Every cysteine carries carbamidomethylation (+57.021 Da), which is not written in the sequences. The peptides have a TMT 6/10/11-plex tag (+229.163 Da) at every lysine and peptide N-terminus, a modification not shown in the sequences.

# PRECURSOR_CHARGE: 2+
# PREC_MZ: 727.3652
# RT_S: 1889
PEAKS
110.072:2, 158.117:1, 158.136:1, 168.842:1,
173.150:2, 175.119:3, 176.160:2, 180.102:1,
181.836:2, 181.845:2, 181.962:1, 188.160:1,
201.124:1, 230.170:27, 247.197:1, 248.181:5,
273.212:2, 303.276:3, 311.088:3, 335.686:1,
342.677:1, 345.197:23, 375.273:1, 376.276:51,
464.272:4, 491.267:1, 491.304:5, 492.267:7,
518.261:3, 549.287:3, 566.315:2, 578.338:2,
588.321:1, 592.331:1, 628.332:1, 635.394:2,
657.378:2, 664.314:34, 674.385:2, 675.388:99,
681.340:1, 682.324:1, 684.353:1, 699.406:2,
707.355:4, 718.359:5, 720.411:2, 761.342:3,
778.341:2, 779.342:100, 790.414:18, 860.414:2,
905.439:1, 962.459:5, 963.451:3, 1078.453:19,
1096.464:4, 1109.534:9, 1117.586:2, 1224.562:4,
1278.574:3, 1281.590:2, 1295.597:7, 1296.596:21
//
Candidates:
* DFGDDPSDK (very high, 99%)
Elemental formula: C57[13C]8H98N12[15N]2O23 | Calculated monoisotopic mass: 1452.7138 Da | Explained intensity: 78% | Bond coverage: 8 of 8 | Protein: Fibrinogen gamma chain (Fgg, Q8VCM7) | Location: 319-327 | Protein's organism: Mus musculus | Residues the ladder does not order: none
Matched peaks: 376.28 -> y1 +K; 491.30 -> y2 +D; 578.34 -> y3 +S; 675.39 -> y4 +P; 790.41 -> y5 +D; 905.44 -> y6 +D; 962.46 -> y7 +G; 1109.53 -> y8 +F; 345.20 -> b1 +D; 492.27 -> b2 +F; 549.29 -> b3 +G; 664.31 -> b4 +D; 779.34 -> b5 +D; 1078.45 -> b8 +PSD; 657.38 -> y4-18; 464.27 -> a2; 718.36 -> p-18^2; 230.17 -> cleaved tag

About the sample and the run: The biological source of the sample is Mus musculus. Plasma from pre-diabetic NOD mice (a type 1 diabetes model) was profiled as whole depleted plasma and as plasma-derived extracellular vesicle fractions. The aim was to test whether parallel analysis increases proteome depth and helps find tissue-enriched proteins. Conditions of this sample: strain: NOD; fraction: HiRIEF fraction 02. The digest was prepared with trypsin. Recorded with HCD fragmentation (instrument: Q Exactive HF).